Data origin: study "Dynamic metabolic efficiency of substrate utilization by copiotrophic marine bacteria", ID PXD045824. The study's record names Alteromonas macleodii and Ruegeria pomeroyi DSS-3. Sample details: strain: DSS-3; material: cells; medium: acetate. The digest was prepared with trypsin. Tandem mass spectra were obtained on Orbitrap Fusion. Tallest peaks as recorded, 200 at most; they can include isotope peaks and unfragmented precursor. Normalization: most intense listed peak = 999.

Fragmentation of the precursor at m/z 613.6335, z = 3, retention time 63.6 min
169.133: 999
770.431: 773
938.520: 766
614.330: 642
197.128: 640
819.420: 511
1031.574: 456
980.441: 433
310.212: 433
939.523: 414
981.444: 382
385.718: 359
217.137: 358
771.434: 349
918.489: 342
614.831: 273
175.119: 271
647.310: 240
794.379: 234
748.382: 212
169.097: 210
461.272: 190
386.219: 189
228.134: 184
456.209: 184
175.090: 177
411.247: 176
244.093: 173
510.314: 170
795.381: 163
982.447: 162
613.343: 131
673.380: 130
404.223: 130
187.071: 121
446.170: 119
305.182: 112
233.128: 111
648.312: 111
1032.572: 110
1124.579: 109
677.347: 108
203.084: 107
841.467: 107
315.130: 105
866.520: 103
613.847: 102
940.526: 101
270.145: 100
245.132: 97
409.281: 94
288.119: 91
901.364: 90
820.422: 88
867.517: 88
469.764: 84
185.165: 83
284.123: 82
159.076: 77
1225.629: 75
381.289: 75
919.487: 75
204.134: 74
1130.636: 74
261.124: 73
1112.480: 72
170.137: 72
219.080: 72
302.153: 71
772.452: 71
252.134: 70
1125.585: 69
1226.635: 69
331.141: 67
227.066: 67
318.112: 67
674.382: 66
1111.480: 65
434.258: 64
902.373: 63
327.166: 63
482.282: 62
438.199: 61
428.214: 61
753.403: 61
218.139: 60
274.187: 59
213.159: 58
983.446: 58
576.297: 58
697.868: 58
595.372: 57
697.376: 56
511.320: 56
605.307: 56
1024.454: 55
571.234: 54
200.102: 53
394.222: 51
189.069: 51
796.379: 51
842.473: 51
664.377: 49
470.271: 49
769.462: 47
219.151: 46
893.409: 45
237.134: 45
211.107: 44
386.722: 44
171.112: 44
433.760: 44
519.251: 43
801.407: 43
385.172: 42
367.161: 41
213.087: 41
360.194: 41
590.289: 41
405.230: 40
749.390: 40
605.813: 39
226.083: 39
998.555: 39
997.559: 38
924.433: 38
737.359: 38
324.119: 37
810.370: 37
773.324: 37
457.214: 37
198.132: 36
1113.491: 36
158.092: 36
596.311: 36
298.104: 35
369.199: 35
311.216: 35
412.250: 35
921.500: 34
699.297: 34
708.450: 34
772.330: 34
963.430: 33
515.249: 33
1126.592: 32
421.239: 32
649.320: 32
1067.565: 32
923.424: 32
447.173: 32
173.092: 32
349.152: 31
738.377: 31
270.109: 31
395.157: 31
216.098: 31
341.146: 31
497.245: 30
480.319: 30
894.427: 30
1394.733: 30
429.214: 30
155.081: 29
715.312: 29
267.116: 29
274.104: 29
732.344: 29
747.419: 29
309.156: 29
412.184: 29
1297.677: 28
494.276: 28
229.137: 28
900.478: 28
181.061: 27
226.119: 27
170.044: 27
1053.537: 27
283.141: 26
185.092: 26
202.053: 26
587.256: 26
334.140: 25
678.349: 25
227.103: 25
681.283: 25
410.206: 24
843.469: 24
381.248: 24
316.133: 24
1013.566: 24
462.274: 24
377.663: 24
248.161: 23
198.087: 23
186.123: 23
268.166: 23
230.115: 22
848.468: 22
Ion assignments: y1 (175.12), y2 (274.19), y3 (411.25), y4 (510.31), y5 (673.38), y6 (770.43), y6++ (385.72), y7 (841.47), y7++ (421.24), y8 (938.52), y8++ (469.76), y9 (1067.57), y10 (1124.58), y11 (1225.63), b2 (203.08), b3 (331.14), b4 (446.17), b7 (715.31), b8 (772.33), b9 (901.36), y1-NH3 (158.09), y3-NH3 (394.22), y6-NH3 (753.40), y8-NH3 (921.50), a2 (175.09), internal ATG (230.12), internal PAT-H2O (252.13), internal TGE-H2O (270.11), internal PAT (270.15), internal DPA (284.12), internal TGE (288.12), internal AQD (315.13), internal PATG (327.17), internal QDP (341.15), internal PYV (360.19), internal DPAT (385.17), internal AQDP (412.18), internal PAPY (429.21), internal PATGE (456.21), internal AQD iso1 (316.13), y6++ iso1 (386.22), y6++ iso2 (386.72), y3 iso1 (412.25), b4 iso1 (447.17), internal PATGE iso1 (457.21), y4 iso1 (511.32), y5 iso1 (674.38), y6 iso1 (771.43), y7 iso1 (842.47), y7 iso2 (843.47), b9 iso1 (902.37), y8 iso1 (939.52), y8 iso2 (940.53), y10 iso1 (1125.59), y10 iso2 (1126.59), y11 iso1 (1226.64)
Interpretation: MAQDPATGEPAPYVHVR, probability 0.99
Theoretical neutral mass: 1837.8781 Da | Mass error: +0.3 ppm | Intensity explained: 33% | Cleavages seen: 14 of 16 | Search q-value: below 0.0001 | From protein: Proteophosphoglycan (SPO0140, Q5LWU5) | Protein positions: 131-147 | Protein's organism: Ruegeria pomeroyi